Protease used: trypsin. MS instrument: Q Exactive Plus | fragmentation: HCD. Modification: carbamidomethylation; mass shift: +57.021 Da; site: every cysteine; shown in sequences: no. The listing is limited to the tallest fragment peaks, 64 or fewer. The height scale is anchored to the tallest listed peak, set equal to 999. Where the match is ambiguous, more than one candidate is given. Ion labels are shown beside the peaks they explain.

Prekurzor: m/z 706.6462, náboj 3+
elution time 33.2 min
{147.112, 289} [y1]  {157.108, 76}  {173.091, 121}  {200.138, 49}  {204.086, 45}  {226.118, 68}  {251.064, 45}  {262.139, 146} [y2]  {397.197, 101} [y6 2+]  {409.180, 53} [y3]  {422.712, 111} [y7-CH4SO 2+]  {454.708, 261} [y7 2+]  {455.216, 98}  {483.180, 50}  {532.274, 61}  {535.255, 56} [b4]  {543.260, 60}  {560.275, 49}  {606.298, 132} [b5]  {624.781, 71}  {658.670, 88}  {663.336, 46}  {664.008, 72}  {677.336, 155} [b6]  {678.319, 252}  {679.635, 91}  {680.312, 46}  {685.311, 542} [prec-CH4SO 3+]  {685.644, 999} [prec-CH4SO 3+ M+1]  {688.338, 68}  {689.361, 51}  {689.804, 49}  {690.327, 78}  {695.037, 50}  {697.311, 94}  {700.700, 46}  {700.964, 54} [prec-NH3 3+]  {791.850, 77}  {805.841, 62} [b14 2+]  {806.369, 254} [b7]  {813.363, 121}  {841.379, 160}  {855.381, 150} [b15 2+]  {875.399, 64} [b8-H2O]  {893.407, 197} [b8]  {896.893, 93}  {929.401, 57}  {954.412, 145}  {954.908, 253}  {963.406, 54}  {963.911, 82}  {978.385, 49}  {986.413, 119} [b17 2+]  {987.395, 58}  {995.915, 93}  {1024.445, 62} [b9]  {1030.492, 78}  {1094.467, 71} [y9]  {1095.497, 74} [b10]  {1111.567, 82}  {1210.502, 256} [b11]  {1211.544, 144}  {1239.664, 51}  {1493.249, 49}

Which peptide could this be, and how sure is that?
RYQSAAESMADDREVM[Oxidation]DK, secure

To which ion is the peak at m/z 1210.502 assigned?
The signal at m/z 1210.502 corresponds to b11, namely the first 11 residues (RYQSAAESMAD), charge 1+.